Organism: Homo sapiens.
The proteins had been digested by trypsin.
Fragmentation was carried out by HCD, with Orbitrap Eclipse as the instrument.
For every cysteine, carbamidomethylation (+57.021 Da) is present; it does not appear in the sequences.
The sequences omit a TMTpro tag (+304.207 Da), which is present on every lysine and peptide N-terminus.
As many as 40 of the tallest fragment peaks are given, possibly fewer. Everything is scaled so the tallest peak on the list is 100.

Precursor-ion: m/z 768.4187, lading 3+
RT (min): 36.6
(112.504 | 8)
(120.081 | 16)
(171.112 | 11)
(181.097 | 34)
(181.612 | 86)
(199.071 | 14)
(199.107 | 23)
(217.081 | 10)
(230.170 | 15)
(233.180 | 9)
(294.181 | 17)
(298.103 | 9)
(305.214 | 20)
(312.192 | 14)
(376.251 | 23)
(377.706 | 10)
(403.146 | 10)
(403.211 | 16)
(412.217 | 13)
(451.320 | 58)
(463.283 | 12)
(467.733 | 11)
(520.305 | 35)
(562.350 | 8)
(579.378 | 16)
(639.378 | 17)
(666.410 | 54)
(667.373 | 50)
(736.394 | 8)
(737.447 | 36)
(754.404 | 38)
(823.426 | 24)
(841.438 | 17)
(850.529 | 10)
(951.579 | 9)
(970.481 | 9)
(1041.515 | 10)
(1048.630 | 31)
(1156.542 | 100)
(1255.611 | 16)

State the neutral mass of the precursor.
2302.234 Da, where the mass equals 3 times (m/z − 1.00728).

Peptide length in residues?
Residues: 17.

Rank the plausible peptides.
ASGFSSEADVPTLASQK
Reliability: high
Other possibilities: none

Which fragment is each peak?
{"120.081": "F immonium", "171.112": "internal PT-CO", "181.097": "internal PT-H2O", "199.071": "internal SE-H2O", "199.107": "internal PT", "217.081": "internal SE", "294.181": "internal PTL-H2O", "305.214": "whole tag", "312.192": "internal PTL", "376.251": "b1", "403.146": "internal SEAD", "451.320": "y1", "463.283": "b2", "520.305": "b3", "562.350": "y2-NH3", "579.378": "y2", "639.378": "a4", "666.410": "y3", "667.373": "b4", "736.394": "b5-H2O", "737.447": "y4", "754.404": "b5", "823.426": "b6-H2O", "841.438": "b6", "850.529": "y5", "951.579": "y6", "970.481": "b7", "1041.515": "b8", "1048.630": "y7", "1156.542": "b9", "1255.611": "b10"}

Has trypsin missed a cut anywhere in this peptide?
There are none.

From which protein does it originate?
Transient receptor potential cation channel subfamily M member 2 (TRPM2, O94759), residues 1200 to 1216.

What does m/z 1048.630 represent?
At m/z 1048.630: y7, corresponding to the last 7 residues (PTLASQK), charge 1+.